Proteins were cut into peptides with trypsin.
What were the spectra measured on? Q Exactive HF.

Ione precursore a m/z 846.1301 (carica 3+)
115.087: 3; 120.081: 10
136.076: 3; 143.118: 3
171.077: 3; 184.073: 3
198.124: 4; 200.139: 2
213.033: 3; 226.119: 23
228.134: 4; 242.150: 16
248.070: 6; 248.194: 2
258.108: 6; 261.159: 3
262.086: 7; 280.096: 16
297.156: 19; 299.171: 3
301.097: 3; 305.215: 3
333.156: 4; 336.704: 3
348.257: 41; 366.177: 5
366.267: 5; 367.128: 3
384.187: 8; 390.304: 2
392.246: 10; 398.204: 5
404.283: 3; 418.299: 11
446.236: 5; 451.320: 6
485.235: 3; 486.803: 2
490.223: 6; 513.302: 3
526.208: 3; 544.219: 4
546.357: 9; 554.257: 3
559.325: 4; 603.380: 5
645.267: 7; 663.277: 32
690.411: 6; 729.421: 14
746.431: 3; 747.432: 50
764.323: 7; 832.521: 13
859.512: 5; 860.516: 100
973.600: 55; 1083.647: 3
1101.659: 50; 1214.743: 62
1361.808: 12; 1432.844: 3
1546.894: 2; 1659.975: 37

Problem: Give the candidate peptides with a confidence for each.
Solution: (+304.21)-IQGSGILQLFANLLTPQASC(+57.02)T
Est. probability: 99%
Competing matches: -

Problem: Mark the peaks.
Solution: 280.096 = y2 +C(+57.02)T; 367.128 = y3 +S; 663.277 = y6 +PQA; 764.323 = y7 +T; 418.299 = b1 +(+304.21)-I; 546.357 = b2 +Q; 603.380 = b3 +G; 690.411 = b4 +S; 747.432 = b5 +G; 860.516 = b6 +I; 973.600 = b7 +L; 1101.659 = b8 +Q; 1214.743 = b9 +L; 1361.808 = b10 +F; 1432.844 = b11 +A; 1546.894 = b12 +N; 1659.975 = b13 +L; 262.086 = y2-H2O; 645.267 = y6-H2O; 729.421 = b5-H2O; 1083.647 = b8-H2O; 390.304 = a1; 832.521 = a6; 198.124 = internal PQ-CO; 200.139 = internal NL-CO; 226.119 = internal PQ; 228.134 = internal NL; 242.150 = internal LQ; 248.070 = internal SC(+57.02); 261.159 = internal LF; 297.156 = internal PQA; 299.171 = internal ANL; 333.156 = internal FAN; 384.187 = internal PQAS; 398.204 = internal TPQA; 544.219 = internal PQASC(+57.02); 120.081 = immonium F; 305.215 = cleaved tag

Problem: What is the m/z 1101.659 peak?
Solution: m/z 1101.659 is b8: the first 8 residues (IQGSGILQ), charge 1+.

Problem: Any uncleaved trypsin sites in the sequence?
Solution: There are none.